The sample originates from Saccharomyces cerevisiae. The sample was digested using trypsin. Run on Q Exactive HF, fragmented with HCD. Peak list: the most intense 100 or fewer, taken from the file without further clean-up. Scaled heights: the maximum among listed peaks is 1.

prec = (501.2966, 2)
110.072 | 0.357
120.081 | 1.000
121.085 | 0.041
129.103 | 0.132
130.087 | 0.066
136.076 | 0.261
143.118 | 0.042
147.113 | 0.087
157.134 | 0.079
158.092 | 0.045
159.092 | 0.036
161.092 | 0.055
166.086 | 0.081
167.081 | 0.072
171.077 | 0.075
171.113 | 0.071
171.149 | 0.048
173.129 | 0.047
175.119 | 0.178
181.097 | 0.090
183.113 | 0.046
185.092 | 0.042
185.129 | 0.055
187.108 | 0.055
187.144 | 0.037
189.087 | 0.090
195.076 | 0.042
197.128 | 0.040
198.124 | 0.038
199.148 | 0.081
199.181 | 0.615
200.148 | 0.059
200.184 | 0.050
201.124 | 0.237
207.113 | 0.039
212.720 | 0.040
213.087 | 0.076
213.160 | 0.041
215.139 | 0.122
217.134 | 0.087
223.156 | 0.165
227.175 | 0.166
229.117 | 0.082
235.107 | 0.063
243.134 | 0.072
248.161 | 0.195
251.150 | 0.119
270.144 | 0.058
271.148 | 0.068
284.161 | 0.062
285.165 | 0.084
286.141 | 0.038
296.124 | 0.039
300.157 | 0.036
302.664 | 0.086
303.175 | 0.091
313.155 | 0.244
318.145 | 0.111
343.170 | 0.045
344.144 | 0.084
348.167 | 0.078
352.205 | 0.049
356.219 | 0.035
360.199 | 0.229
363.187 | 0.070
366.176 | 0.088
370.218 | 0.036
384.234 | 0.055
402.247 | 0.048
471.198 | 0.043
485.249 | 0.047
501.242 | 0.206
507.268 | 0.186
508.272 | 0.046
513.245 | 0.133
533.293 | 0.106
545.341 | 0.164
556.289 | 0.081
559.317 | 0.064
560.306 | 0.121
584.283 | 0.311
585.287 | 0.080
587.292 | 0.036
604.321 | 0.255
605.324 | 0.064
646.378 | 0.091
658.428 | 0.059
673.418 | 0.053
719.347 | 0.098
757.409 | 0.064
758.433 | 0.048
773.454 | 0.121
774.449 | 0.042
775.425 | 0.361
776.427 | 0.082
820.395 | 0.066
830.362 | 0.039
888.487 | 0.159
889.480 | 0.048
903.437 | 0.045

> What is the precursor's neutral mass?
Neutral mass: 1000.579 Da; formula: (m/z − 1.00728) × 2.

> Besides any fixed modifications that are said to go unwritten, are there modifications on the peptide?
No, none to report.

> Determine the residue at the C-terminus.
Lysine, written K.

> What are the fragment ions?
y1-H2O = 129.103; y1-NH3 = 130.087; y1 = 147.113; a2 = 199.181; a2 iso1 = 200.184; b2 = 227.175; y2 = 248.161; b3 = 356.219; y3 = 363.187; y5 = 533.293; y6 = 646.378; y7-H2O = 757.409; y7 = 775.425; y7 iso1 = 776.427

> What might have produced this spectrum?
LIELGLDTK
P(correct): 99%